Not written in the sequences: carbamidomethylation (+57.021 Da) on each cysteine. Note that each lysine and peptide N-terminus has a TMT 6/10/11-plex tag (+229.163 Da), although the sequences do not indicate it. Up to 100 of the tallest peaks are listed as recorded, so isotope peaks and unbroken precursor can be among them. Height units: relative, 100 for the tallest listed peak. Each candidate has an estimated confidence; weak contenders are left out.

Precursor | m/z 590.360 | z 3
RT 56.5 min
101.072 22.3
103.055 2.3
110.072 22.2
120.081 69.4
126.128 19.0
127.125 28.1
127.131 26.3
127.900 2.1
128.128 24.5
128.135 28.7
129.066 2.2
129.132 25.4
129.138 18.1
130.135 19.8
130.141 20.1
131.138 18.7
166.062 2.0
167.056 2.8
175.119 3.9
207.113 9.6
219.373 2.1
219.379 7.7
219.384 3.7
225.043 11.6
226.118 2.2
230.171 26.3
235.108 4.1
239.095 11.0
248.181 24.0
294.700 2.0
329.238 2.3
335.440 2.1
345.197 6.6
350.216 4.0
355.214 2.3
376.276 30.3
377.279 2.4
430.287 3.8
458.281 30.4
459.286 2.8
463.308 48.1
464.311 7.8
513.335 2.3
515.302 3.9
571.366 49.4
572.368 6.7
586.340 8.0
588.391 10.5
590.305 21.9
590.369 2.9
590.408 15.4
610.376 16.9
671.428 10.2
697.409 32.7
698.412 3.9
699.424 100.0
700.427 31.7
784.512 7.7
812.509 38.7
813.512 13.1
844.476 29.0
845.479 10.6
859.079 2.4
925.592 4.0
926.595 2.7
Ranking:
1. DLLQIIFSFSK, probability 99%
PTMs: only the fixed ones
Molecular formula: C79[13C]8H139N15[15N]2O21
Matched intensity: 83%
Bonds covered: 10 of 10
Protein's organism: Homo sapiens
Order not fixed by the main ion series: none
Peak annotations:
ion	m/z
y1 +K	376.28
y2 +S	463.31
y3 +F	610.38
y4 +S	697.41
y5 +F	844.48
b1 +D	345.20
b2 +L	458.28
b3 +L	571.37
b4 +Q	699.42
b5 +I	812.51
b6 +I	925.59
a2	430.29
a4	671.43
a5	784.51
internal FS-CO	207.11
internal FS	235.11
Q immonium	101.07
F immonium	120.08
whole tag	230.17
tag reporter	126.13
tag reporter	127.13
tag reporter	127.13
tag reporter	128.13
tag reporter	128.14
tag reporter	129.13
tag reporter	129.14
tag reporter	130.14
tag reporter	130.14
tag reporter	131.14
y1 M+1	377.28
b2 M+1	459.29
y2 M+1	464.31
b3 M+1	572.37
y4 M+1	698.41
b4 M+1	700.43
b5 M+1	813.51
y5 M+1	845.48
b6 M+1	926.60

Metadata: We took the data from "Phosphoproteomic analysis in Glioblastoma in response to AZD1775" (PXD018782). The sample comes from Homo sapiens. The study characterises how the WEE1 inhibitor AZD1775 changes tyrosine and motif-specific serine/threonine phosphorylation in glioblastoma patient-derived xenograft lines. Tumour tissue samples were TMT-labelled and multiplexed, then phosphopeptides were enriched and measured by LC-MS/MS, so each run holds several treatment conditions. Proteolytic enzyme: trypsin. MS/MS fragmentation: HCD.